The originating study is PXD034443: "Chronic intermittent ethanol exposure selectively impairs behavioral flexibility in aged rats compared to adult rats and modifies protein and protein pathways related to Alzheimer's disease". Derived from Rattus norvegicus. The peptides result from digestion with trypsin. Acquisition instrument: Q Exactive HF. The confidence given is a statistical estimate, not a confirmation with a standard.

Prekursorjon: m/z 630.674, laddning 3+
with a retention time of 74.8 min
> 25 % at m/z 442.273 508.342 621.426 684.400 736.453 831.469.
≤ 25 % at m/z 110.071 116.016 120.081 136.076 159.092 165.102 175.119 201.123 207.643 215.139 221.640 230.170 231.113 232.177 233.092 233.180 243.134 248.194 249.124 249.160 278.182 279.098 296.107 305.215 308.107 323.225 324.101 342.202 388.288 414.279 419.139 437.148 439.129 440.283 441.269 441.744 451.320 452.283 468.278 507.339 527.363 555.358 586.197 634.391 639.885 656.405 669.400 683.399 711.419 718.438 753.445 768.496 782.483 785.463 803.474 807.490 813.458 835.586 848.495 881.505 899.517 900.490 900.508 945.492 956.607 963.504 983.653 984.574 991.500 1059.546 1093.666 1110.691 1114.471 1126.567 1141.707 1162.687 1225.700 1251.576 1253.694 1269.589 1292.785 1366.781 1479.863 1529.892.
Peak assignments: 110.071 [imm H], 120.081 [imm F], 136.076 [imm Y], 215.139 [internal LE-CO], 221.640 [b1++], 243.134 [internal LE], 278.182 [b2++], 279.098 [internal YD], 296.107 [internal C(cam)Y-CO], 305.215 [intact tag], 308.107 [internal FC(cam)], 324.101 [internal C(cam)Y], 414.279 [a1], 419.139 [internal EFC(cam)-H2O], 437.148 [internal EFC(cam)], 439.129 [internal C(cam)YD], 441.744 [y5-NH3++], 442.273 [b1], 451.320 [y1], 508.342 [y2], 527.363 [a2], 555.358 [b2], 586.197 [internal FC(cam)YD], 621.426 [y3], 656.405 [a3], 684.400 [b3], 718.438 [y4-H2O], 736.453 [y4], 803.474 [a4], 813.458 [b4-H2O], 831.469 [b4], 881.505 [y5-H2O], 899.517 [y5], 963.504 [a5], 991.500 [b5], 1059.546 [y6], 1251.576 [b7-H2O], 1269.589 [b7]
Assignment: (tmtpro)-HLEFC(cam)YDLGK(tmtpro) (0.99)
Elemental formula: C74[13C]14H134N16[15N]4O23S
Backbone bonds with an ion: 9 of 9
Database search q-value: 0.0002
From protein: Agrin (Agrn, P25304)
Residues the ladder does not order: none